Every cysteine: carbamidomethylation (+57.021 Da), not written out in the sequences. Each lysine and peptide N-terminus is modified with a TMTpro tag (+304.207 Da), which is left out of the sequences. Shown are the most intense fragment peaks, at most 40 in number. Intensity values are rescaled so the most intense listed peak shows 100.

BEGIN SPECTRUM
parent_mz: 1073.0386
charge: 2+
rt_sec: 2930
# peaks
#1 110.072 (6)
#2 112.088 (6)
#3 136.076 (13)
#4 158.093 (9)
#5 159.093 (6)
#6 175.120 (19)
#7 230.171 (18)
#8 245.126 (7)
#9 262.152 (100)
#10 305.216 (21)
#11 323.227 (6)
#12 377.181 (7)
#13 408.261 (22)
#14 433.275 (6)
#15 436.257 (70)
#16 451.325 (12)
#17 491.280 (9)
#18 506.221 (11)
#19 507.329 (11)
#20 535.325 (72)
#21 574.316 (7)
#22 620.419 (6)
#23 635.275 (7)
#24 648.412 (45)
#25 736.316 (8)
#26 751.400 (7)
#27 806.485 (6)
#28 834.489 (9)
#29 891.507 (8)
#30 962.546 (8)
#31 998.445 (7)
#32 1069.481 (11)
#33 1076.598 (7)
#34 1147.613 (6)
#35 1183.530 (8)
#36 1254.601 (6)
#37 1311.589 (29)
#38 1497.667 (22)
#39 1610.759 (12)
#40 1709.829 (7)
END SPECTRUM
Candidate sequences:
1) MVIWGANAYVTEEDSR 99%
PTMs: only the fixed ones; Molecular formula: C88[13C]7H146N22[15N]2O30S; Monoisotopic mass: 2144.0533 Da; Precursor error: +4.4 ppm; Bonds covered: 14 of 15; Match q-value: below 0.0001
Labelled peaks:
ion	m/z
Imm-R-NH3	112.088
Imm-Y	136.076
y1-NH3+	158.093
Imm-W	159.093
y1+	175.120
y2-NH3+	245.126
y2+	262.152
cleaved tag	305.216
y3+	377.181
a1+	408.261
b1+	436.257
y4+	506.221
a2+	507.329
b2+	535.325
a3+	620.419
y5+	635.275
b3+	648.412
y6+	736.316
b4+	834.489
b5+	891.507
b6+	962.546
y8+	998.445
y9+	1069.481
b7+	1076.598
y10+	1183.530
y12+	1311.589
y13+	1497.667
y14+	1610.759
y15+	1709.829

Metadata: This sample is of Mus musculus origin. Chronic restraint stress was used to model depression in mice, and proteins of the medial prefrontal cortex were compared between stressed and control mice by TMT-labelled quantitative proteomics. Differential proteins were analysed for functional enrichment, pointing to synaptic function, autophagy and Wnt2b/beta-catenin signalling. Protein cleavage by trypsin. Acquisition instrument: Orbitrap Fusion Lumos.